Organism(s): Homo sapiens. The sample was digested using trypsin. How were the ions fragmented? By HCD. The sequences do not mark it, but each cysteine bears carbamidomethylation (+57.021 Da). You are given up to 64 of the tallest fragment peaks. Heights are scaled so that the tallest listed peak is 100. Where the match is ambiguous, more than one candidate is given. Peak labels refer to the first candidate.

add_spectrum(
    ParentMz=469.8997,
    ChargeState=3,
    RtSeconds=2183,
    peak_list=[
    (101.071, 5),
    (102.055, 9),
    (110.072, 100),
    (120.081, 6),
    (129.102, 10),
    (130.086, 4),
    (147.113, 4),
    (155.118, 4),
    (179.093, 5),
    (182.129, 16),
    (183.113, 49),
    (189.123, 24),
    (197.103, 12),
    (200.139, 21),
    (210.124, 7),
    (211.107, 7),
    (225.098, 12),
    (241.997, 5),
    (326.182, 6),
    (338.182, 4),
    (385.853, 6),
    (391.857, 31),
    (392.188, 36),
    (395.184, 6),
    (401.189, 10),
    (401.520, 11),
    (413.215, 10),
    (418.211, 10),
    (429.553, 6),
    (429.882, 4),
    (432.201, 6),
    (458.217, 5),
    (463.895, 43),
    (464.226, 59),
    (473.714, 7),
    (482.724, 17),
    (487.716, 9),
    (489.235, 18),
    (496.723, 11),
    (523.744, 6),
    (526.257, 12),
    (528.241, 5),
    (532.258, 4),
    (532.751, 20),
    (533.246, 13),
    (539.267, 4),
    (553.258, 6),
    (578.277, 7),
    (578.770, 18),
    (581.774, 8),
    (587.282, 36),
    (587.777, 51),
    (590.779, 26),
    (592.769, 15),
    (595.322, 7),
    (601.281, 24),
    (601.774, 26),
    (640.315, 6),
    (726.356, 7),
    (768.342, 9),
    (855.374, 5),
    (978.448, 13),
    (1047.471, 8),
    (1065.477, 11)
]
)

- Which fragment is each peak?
  a1 = 101.071; imm E = 102.055; imm H = 110.072; y2 = 189.123; int. SH-CO = 197.103; a2 = 200.139; b2-H2O = 210.124; b2-NH3 = 211.107; int. SH = 225.098; y3 = 326.182; int. SHL = 338.182; y4 = 413.215; precursor-H2O+++ = 463.895; precursor-NH3+++ = 464.226; b8-H2O++ = 489.235; y9++ = 526.257; y5 = 528.241; b9-H2O++ = 532.751; b9-NH3++ = 533.246; y10-H2O++ = 581.774; y10++ = 590.779; b5-NH3 = 595.322; b10-H2O++ = 601.281; b10-NH3++ = 601.774; y11++ = 640.315; b6-NH3 = 726.356; b8-NH3 = 978.448; b9-NH3 = 1065.477

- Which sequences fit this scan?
  QVEVRMHDSHLG
Match probability: 99%

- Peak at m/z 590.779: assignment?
  The signal at m/z 590.779 corresponds to y10++, namely the last 10 residues (EVRMHDSHLG), charge 2+.

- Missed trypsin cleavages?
  Missed cleavages: 1; C-terminal to R5.